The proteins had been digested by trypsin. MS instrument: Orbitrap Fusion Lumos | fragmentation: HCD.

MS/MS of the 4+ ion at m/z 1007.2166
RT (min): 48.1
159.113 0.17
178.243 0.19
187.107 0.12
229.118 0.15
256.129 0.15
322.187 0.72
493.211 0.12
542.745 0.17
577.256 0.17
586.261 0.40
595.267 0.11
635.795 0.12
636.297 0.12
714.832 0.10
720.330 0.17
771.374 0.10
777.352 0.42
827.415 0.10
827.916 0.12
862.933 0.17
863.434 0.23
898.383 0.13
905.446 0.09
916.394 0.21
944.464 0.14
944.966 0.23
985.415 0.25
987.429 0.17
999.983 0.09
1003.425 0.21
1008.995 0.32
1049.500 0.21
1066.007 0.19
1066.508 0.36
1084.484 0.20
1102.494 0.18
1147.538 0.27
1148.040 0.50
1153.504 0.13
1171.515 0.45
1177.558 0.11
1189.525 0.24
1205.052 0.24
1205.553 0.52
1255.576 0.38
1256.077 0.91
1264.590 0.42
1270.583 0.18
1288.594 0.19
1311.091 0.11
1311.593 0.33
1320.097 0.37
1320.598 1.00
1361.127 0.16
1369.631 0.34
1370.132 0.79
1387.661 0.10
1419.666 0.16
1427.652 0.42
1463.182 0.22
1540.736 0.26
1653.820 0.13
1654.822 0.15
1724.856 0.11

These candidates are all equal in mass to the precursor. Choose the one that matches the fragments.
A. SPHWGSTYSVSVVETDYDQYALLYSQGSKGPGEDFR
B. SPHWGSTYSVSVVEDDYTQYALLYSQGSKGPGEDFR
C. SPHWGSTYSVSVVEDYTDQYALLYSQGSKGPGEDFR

Which one? A, SPHWGSTYSVSVVETDYDQYALLYSQGSKGPGEDFR. Matched b and y ions stand at 27 for A, 24 for B and 25 for C.

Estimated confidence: confident
Assignments: y2 = 322.19 | y6 = 720.33 | y7 = 777.35 | y8 = 905.45 | y10 = 1049.50 | y11 = 1177.56 | y12 = 1264.59 | y13 = 1427.65 | y14 = 1540.74 | y15 = 1653.82 | y15^2 = 827.42 | y16 = 1724.86 | y16^2 = 862.93 | y17^2 = 944.46 | y19^2 = 1066.01 | y20^2 = 1147.54 | y21^2 = 1205.05 | y22^2 = 1255.58 | y23^2 = 1320.10 | y24^2 = 1369.63 | b8 = 916.39 | b9 = 1003.43 | b10 = 1102.49 | b11 = 1189.53 | b11^2 = 595.27 | b12 = 1288.59 | b13 = 1387.66 | y18-NH3^2 = 999.98 | y23-H2O^2 = 1311.09 | y23-NH3^2 = 1311.59 | y24-NH3^2 = 1361.13 | b8-H2O = 898.38 | b9-H2O = 985.42 | b9-H2O^2 = 493.21 | b10-H2O = 1084.48 | b10-H2O^2 = 542.75 | b11-H2O = 1171.52 | b11-H2O^2 = 586.26 | b12-H2O = 1270.58 | b12-H2O^2 = 635.80 | int. SV-CO = 159.11 | int. SV = 187.11 | int. VE = 229.12 | b12-H2O^2 M+1 = 636.30 | y15^2 M+1 = 827.92 | y16^2 M+1 = 863.43 | y17^2 M+1 = 944.97 | y19^2 M+1 = 1066.51 | y20^2 M+1 = 1148.04 | y21^2 M+1 = 1205.55 | y22^2 M+1 = 1256.08 | y23^2 M+1 = 1320.60 | y24^2 M+1 = 1370.13 | y15 M+1 = 1654.82